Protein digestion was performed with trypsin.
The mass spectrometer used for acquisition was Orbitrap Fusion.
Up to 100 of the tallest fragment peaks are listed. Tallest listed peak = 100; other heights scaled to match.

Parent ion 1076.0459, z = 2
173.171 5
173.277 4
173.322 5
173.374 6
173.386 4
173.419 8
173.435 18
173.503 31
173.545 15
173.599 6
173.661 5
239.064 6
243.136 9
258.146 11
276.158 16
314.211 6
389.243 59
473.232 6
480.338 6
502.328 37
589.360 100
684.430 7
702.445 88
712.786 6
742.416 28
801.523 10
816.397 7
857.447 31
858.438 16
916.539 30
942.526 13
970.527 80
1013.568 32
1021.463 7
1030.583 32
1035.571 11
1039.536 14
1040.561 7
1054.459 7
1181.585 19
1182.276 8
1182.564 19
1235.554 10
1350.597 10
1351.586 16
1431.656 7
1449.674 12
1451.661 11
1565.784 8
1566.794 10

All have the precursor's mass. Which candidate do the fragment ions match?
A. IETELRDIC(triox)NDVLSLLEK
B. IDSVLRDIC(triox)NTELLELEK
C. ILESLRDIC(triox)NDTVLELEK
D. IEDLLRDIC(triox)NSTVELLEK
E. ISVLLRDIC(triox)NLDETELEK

Best fit: A
Ion types: b and y; matched: 18 for A, 2 for B, 2 for C, 4 for D and 2 for E.

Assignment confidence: fairly confident
Labelled peaks:
276.16 → y2+
389.24 → y3+
502.33 → y4+
589.36 → y5+
702.45 → y6+
801.52 → y7+
916.54 → y8+
1030.58 → y9+
1181.59 → y10+
1565.78 → y13+
243.14 → b2+
473.23 → b4+
742.42 → b6+
857.45 → b7+
970.53 → b8+
1235.55 → b10+
1350.60 → b11+
1449.67 → b12+
258.15 → y2-H2O+
684.43 → y6-H2O+
1013.57 → y9-NH3+
1431.66 → b12-H2O+
816.40 → b14-H2O++
314.21 → internal-LSL
1566.79 → y13+ M+1